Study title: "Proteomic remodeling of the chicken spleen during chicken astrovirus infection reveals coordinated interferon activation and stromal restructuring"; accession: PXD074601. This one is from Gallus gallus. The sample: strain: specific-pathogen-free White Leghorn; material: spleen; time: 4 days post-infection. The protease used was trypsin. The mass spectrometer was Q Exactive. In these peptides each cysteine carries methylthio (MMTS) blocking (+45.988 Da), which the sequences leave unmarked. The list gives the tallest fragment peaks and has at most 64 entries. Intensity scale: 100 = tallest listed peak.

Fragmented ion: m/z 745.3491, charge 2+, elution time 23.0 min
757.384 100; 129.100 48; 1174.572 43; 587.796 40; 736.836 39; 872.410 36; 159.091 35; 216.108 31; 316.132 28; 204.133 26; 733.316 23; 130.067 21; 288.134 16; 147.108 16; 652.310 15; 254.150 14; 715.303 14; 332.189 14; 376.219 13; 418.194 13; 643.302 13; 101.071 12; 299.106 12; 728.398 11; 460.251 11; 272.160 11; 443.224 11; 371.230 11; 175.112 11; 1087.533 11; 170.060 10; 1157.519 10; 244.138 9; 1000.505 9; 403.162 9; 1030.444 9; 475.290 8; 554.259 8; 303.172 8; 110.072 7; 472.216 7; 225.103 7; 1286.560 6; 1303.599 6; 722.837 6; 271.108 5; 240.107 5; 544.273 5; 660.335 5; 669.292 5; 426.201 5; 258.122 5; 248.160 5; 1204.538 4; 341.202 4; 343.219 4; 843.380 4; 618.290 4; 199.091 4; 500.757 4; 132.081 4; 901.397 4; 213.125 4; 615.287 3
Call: WESSKDPAEQQGK
Conf.: high, 99%
Mods: none
Molecular formula: C63H96N18O24
Share of listed intensity explained: 64%
Backbone bonds with an ion: 11 of 12
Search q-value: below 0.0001
Measured neutral mass: 1488.684 Da
Order taken from the database: G12-K13
Fragment ions: 101.071 imm(Q) | 159.091 imm(W) | 204.133 y2 | 288.134 a2 | 316.132 b2 | 332.189 y3 | 403.162 b3 | 418.194 int. SSKD | 426.201 int. PAEQ | 443.224 y4-17 | 460.251 y4 | 500.757 y9(2+) | 544.273 y10(2+) | 554.259 int. PAEQQ | 587.796 y11(2+) | 618.290 b5 | 643.302 y6-17 | 652.310 y12(2+) | 660.335 y6 | 715.303 b6-18 | 733.316 b6 | 736.836 precursor-17(2+) | 757.384 y7 | 872.410 y8 | 901.397 b8 | 1000.505 y9 | 1030.444 b9 | 1087.533 y10 | 1174.572 y11 | 1286.560 b11 | 1303.599 y12